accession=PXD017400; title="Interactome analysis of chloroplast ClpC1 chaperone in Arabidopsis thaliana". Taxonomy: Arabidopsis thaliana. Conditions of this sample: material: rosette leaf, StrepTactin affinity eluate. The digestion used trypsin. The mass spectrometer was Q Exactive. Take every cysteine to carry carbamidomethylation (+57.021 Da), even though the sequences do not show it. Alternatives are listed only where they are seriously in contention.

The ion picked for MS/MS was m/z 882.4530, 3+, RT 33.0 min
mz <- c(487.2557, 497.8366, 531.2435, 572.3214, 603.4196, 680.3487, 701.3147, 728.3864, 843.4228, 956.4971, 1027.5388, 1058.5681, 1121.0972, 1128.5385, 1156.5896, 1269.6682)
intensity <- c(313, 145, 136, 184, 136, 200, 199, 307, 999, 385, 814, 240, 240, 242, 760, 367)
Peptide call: STNLDWYKGPTLLEALDQINEPK, 90%
Modified residues: none; Error: -0.5 ppm; Matched intensity: 72%; Bonds covered: 8 of 22; Precursor neutral mass: 2644.337 Da; Residues the ladder does not order: S1-D5, W6-L12, Q18-I19, N20-K23
Peak assignments:
487.2557 → y4
728.3864 → y6
843.4228 → y7
956.4971 → y8
1027.5388 → y9
1156.5896 → y10
1269.6682 → y11
531.2435 → b5